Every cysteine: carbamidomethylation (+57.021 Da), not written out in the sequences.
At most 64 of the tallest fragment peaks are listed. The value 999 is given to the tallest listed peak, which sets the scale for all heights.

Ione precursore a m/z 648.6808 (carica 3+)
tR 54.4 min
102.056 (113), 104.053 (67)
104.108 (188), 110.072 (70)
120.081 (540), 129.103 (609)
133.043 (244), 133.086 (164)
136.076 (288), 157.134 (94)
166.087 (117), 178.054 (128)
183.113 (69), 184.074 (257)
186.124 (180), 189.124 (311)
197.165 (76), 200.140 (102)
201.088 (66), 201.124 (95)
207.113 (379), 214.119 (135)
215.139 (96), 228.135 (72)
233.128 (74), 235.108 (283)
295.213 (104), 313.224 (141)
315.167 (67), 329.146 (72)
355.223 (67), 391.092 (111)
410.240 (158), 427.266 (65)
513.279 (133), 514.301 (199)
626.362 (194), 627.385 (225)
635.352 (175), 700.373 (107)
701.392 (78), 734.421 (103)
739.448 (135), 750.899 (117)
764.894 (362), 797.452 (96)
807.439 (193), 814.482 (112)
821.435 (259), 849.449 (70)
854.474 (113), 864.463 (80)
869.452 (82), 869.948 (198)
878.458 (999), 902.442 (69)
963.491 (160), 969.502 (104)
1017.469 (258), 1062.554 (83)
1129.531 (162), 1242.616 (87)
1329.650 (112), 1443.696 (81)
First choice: KALNSLCDDLLRELNVA
P(correct): 0.99
Modified residues: only the fixed ones; Monoisotopic mass: 1943.0146 Da; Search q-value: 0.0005; Measured neutral mass: 1943.021 Da
Explained peaks: 878.458 b15 2+, 764.894 b13 2+, 189.124 y2, 821.435 b14 2+, 1017.469 b9, 133.043 imm(C(cam)), 627.385 b6, 514.301 b5, 869.948 b15-NH3 2+, 410.240 b4-NH3, 313.224 b3, 513.279 internal RELN, 102.056 imm(E), 814.482 y7, 391.092 internal CDD, 700.373 b12 2+, 295.213 b3-H2O, 200.140 b2, 797.452 y7-NH3, 869.452 b15-H2O 2+, 701.392 y6, 183.113 b2-NH3, 902.442 b8, 315.167 internal LNS, 427.266 b4

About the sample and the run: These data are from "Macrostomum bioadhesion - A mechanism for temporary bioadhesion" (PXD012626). This one is from Macrostomum lignano. Sample conditions: strain: DV1; material: tail tissue; extract: deglycosylated. The proteins had been digested by Lys-N. Fragmentation was carried out by HCD, with Q Exactive as the instrument.